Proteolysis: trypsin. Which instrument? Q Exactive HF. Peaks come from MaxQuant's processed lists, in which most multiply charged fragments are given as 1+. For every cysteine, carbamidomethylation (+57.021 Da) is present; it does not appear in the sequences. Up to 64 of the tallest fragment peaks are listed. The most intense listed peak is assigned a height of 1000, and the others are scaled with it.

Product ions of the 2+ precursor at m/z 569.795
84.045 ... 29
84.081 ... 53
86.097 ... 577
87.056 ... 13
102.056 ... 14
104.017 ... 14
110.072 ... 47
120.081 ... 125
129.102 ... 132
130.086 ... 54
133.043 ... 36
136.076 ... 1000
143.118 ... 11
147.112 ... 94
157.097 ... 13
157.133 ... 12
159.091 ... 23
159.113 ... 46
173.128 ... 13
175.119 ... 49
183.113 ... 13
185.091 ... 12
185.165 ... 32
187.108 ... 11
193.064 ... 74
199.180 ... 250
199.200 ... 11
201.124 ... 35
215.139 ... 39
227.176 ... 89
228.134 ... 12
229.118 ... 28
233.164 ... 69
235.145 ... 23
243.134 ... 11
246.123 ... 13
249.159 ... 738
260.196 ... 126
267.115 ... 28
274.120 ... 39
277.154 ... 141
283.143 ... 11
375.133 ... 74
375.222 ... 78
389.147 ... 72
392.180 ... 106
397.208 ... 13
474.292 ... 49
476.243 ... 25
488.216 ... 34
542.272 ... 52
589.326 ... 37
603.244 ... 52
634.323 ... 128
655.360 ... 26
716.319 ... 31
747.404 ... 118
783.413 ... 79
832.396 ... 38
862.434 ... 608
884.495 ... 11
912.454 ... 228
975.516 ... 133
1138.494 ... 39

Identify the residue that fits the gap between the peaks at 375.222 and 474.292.
gap=99.070; residue=valine (V); residue mass=99.068

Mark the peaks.
y1 +K = 147.11 | y2 +L = 260.20 | y3 +D = 375.22 | y4 +V = 474.29 | y5 +C = 634.32 | y6 +L = 747.40 | y7 +D = 862.43 | y8 +L = 975.52 | b2 +YL = 277.15 | b3 +D = 392.18 | y1-18 = 129.10 | y1-17 = 130.09 | a2 = 249.16 | internal LD-28 = 201.12 | internal LD = 229.12 | internal LC = 274.12 | internal CVD = 375.13 | internal DLC = 389.15 | internal DLCV = 488.22 | Imm-K-17 = 84.08 | Imm-L/I = 86.10 | Imm-C(cam) = 133.04 | Imm-Y = 136.08

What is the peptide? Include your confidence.
YLDLCVDLK
Estimated confidence: 0.99

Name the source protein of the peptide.
Eukaryotic translation initiation factor 3 subunit A (TIF3A1, Q9LD55), residues 53 to 61; number of other genes with the same peptide: 3.

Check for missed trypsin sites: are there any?
No site was missed.